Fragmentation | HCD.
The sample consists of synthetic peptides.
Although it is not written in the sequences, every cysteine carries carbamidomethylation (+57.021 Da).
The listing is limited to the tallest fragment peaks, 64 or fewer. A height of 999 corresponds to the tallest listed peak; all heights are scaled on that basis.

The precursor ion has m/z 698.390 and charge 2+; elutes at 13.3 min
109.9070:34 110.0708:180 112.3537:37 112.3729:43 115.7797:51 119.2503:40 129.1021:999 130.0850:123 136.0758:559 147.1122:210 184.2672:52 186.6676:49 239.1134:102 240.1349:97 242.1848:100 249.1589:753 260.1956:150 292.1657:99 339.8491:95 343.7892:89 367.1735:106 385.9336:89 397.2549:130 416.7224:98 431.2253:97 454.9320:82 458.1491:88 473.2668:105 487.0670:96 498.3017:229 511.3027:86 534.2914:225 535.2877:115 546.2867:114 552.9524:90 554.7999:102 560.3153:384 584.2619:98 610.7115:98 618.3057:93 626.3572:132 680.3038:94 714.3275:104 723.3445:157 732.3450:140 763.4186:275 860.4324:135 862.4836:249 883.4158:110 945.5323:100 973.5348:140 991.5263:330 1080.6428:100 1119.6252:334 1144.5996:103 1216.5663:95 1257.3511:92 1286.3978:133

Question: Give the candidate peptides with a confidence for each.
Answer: YIKEVHQTHIK
ID confidence: 99%

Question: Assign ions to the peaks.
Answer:
110.0708  Imm-H
129.1021  y1-H2O
130.0850  y1-NH3
136.0758  Imm-Y
147.1122  y1
239.1134  internal TH
242.1848  y2-H2O
249.1589  a2
260.1956  y2
367.1735  internal HQT
397.2549  y3
498.3017  y4
534.2914  b4
560.3153  y9^2
626.3572  y5
763.4186  y6
862.4836  y7
991.5263  y8
1119.6252  y9

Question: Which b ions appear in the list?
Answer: b4.

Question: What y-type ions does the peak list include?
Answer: y1, y2, y3, y4, y5, y6, y7, y8 and y9.